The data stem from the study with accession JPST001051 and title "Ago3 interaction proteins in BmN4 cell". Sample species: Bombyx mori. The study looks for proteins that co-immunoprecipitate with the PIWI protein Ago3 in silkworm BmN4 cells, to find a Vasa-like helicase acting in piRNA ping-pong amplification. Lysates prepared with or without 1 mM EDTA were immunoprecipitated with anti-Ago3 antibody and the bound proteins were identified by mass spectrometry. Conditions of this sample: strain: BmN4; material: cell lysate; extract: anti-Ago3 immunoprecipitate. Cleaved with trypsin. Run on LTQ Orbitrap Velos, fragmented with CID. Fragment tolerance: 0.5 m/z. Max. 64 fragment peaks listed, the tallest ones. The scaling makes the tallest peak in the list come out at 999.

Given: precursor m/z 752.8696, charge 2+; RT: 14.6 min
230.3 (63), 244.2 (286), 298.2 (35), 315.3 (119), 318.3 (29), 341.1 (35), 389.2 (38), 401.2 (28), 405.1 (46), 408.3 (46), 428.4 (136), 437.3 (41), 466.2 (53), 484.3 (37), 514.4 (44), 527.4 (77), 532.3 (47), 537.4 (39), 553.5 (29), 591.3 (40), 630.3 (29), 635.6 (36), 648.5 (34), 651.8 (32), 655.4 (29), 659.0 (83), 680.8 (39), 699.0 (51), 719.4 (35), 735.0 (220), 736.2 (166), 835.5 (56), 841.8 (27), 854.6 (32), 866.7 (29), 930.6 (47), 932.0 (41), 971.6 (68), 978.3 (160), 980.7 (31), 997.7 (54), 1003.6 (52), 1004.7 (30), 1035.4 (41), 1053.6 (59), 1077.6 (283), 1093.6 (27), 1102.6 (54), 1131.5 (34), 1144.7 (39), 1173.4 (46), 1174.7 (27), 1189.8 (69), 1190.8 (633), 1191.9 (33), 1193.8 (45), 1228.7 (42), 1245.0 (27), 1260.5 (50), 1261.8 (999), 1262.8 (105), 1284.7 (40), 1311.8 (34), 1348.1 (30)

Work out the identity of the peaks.
244.2 [y2], 298.2 [y3-NH3], 315.3 [y3], 428.4 [y4], 527.4 [y5], 719.4 [b6-H2O], 866.7 [y8-NH3], 980.7 [y9-NH3], 997.7 [y9], 1077.6 [b9], 1190.8 [b10], 1191.9 [b10 iso1], 1261.8 [b11], 1262.8 [b11 iso1]

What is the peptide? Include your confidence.
QSYENDLQVLAPQ
Estimated confidence: very strong, 99%